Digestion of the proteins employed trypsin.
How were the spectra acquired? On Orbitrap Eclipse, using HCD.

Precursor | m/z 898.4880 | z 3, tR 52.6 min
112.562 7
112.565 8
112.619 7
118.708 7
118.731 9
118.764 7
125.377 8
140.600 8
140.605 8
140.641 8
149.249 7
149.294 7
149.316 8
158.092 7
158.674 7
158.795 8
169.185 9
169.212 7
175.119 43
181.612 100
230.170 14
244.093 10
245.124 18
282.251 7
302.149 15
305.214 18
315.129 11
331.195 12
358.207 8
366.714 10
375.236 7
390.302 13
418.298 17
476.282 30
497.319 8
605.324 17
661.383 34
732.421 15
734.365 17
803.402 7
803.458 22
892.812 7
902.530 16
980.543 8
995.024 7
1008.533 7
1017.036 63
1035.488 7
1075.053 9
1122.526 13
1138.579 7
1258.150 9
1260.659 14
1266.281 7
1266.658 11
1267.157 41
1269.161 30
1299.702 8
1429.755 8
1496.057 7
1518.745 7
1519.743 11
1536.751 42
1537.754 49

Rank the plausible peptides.
(tmtpro)-LQDAAVVRPGFLSTAEEETLSR - 99%

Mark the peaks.
ion	m/z
y1-NH3	158.09
y1	175.12
internal-QD	244.09
y2-NH3	245.12
internal-PGF	302.15
cleaved tag	305.21
internal-QDA	315.13
y3-NH3	358.21
y3	375.24
a1	390.30
b1	418.30
y4	476.28
y5	605.32
b3	661.38
b4	732.42
y6	734.37
b5	803.46
precursor-NH3^3+	892.81
b6	902.53
b16^2+	980.54
y19^2+	1017.04
y9	1035.49
y10	1122.53
y21^2+	1138.58
y14-H2O	1518.75
y14-H2O iso1	1519.74
y14	1536.75
y14 iso1	1537.75

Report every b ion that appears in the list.
b1, b3, b4, b5, b6 and b16.

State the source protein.
Alpha-ketoglutarate-dependent dioxygenase alkB homolog 7, mitochondrial (ALKBH7, Q9BT30), residues 29 to 50.

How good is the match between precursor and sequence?
m/z calculated: 898.4858. Resulting error: +2.4 ppm.